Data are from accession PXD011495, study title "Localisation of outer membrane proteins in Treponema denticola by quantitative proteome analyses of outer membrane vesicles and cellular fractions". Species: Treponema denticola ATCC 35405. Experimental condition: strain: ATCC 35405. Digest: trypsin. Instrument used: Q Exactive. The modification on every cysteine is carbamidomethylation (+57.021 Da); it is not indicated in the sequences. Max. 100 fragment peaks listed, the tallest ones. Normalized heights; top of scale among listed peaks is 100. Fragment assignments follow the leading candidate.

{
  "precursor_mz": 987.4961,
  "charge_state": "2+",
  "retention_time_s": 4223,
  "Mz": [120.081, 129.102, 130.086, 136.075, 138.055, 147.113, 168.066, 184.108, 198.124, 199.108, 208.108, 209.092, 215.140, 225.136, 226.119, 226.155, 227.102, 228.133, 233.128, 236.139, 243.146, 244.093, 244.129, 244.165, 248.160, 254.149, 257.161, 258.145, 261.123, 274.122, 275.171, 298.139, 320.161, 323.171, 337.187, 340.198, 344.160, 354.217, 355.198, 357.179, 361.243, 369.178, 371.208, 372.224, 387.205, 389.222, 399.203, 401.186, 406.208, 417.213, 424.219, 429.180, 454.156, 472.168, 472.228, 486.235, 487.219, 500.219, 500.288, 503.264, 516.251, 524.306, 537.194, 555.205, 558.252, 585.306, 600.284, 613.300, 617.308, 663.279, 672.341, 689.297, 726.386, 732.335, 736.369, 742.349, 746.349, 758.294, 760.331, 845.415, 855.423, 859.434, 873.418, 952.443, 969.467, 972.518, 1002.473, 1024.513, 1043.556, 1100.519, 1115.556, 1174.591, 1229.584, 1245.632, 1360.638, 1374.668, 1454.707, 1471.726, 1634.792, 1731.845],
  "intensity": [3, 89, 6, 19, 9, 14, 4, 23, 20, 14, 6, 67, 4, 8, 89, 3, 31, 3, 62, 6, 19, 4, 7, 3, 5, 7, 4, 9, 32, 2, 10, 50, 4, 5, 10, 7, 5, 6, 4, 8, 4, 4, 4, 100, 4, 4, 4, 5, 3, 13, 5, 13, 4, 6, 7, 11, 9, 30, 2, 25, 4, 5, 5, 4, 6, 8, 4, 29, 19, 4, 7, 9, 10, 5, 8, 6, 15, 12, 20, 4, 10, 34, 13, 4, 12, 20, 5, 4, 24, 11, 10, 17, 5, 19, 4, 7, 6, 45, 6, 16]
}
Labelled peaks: y1 (147.113), y2 (275.171), y3 (372.224), y5 (617.308), y6 (746.349), y7 (859.434), y8 (972.518), y9 (1043.556), y10 (1174.591), y11 (1245.632), y12 (1374.668), y14 (1634.792), y15 (1731.845), b2 (243.146), b3 (340.198), b4 (503.264), b9 (1002.473), b10 (1115.556), b13 (1471.726), b13^2+ (736.369), y1-18 (129.102), y1-17 (130.086), y2-18 (257.161), y2-17 (258.145), y3-18 (354.217), y3-17 (355.198), y5-17 (600.284), b2-18 (225.136), b2-17 (226.119), b3-17 (323.171), b4-17 (486.235), b13-17 (1454.707), int. PE-28 (199.108), int. PE-18 (209.092), int. KP (226.155), int. PE (227.102), int. PY-28 (233.128), int. EN (244.093), int. PY (261.123), int. AMA (274.122), int. PEA (298.139), int. LEN (357.179), int. AMAI (387.205), int. KPY (389.222), int. PEAM (429.180), int. PYPE (487.219), int. PEAMA (500.219), int. PYPEA (558.252), int. PEAMAI (613.300), int. PYPEAM (689.297), imm. Y (136.075)
Sequences that fit:
1. NKPYPEAMAILENMPQK 0.99
Modified residues: none; Chemical formula: C87H140N22O26S2; Error: +1.3 ppm; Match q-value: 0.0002; Neutral mass: 1972.978 Da